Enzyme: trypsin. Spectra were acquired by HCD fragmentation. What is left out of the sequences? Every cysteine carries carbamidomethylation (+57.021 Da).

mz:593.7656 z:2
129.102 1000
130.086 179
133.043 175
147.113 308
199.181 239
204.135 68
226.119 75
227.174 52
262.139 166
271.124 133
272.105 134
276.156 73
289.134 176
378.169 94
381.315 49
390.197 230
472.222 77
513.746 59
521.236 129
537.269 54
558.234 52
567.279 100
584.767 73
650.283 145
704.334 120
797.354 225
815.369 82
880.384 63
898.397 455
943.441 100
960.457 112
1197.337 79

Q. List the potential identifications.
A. CKTFEMGADK [0.99]

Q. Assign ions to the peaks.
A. 129.102 y1-H2O | 130.086 y1-NH3 | 133.043 a1 | 147.113 y1 | 262.139 y2 | 271.124 b2-H2O | 272.105 b2-NH3 | 289.134 b2 | 378.169 int(TFE) | 390.197 y4 | 513.746 y9^2+ | 521.236 y5 | 584.767 precursor-H2O^2+ | 650.283 y6 | 797.354 y7 | 880.384 y8-H2O | 898.397 y8

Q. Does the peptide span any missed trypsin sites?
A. The chain stayed uncut after K2, which makes 1.

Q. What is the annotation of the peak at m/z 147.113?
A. m/z 147.113 is labelled y1, which refers to the last residue (K), charge 1+.

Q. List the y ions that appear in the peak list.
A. y1, y2, y4, y5, y6, y7, y8 and y9.